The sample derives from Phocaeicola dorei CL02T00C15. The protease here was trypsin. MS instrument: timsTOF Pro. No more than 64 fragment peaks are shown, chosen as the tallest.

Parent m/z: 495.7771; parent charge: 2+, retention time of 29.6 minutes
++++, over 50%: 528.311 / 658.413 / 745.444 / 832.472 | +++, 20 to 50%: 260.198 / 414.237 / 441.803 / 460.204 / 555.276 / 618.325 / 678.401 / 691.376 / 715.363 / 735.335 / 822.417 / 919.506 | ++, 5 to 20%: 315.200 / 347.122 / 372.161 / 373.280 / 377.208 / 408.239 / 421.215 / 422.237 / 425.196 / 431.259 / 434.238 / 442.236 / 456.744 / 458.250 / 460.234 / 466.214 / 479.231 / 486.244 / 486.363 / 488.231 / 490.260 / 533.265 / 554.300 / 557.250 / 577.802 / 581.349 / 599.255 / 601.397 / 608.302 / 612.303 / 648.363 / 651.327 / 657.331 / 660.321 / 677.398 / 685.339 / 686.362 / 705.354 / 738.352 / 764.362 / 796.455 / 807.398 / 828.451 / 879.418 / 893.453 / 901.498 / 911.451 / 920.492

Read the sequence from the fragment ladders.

The neutral mass calculated from the precursor m/z 495.7771 and charge 2+ is 989.540 Da.

y series | from C-terminus | start H2O + H+ (19.018):
y2 260.198: +241.180 = a gap that may be K + L/I (this step gives no order)
y3 373.280: +113.082 = L/I
y4 486.363: +113.083 = L/I
y5 601.397: +115.034 = D
y6 658.413: +57.016 = G
y7 745.444: +87.031 = S
y8 832.472: +87.028 = S
y9 919.506: +87.034 = S
Last y ion to MH+: 71.04 = A

Putting the steps together: ASSSGDLL(241.180 Da). This is not a full sequence. L is written for L/I.

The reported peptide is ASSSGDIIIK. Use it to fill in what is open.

Gap 241.180 -> IK (241.179)
Its calculated mass is 989.539 Da, and the precursor gives 989.540.

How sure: high, 99%
What each peak is: 745.444 = y7, 658.413 = y6, 832.472 = y8, 260.198 = y2, 919.506 = y9, 373.280 = y3, 486.363 = y4, 601.397 = y5, 901.498 = y9-H2O, 347.122 = int SSGD